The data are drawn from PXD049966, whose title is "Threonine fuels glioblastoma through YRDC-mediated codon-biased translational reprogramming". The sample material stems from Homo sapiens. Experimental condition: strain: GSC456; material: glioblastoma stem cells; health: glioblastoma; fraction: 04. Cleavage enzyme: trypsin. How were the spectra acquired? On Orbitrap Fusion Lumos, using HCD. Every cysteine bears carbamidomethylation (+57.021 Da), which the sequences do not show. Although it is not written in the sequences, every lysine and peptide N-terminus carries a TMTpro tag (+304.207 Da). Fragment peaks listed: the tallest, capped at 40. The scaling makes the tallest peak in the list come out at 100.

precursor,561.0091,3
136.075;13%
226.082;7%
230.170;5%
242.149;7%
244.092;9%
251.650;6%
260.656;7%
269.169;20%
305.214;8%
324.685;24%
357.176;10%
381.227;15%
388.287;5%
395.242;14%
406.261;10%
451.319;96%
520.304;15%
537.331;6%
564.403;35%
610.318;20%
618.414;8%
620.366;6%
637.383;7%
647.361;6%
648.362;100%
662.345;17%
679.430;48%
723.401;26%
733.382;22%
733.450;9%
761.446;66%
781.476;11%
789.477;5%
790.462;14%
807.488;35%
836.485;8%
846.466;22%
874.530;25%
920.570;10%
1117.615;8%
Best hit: TNQLLQDIK [firm, 99%]
Elemental formula: C62[13C]14H131N15[15N]4O22 | Theoretical neutral mass: 1680.0067 Da | Matched intensity: 67% | Backbone bonds with an ion: 8 of 8 | Protein: Nesprin-2 (SYNE2, Q8WXH0) | Protein positions: 3970-3978 | Protein's organism: Homo sapiens | Neutral mass: 1680.005 Da | Order not fixed by the main ion series: none
Interpreted peaks: 451.319 is y1+ +K | 564.403 is y2+ +I | 679.430 is y3+ +D | 807.488 is y4+ +Q | 920.570 is y5+ +L | 406.261 is b1+ +T | 520.304 is b2+ +N | 648.362 is b3+ +Q | 761.446 is b4+ +L | 874.530 is b5+ +L | 1117.615 is b7+ +QD | 789.477 is y4-H2O+ | 790.462 is y4-NH3+ | 395.242 is y4-H2O++ | 620.366 is a3+ | 733.450 is a4+ | 242.149 is int QL | 244.092 is int QD | 357.176 is int LQD | 305.214 is cleaved tag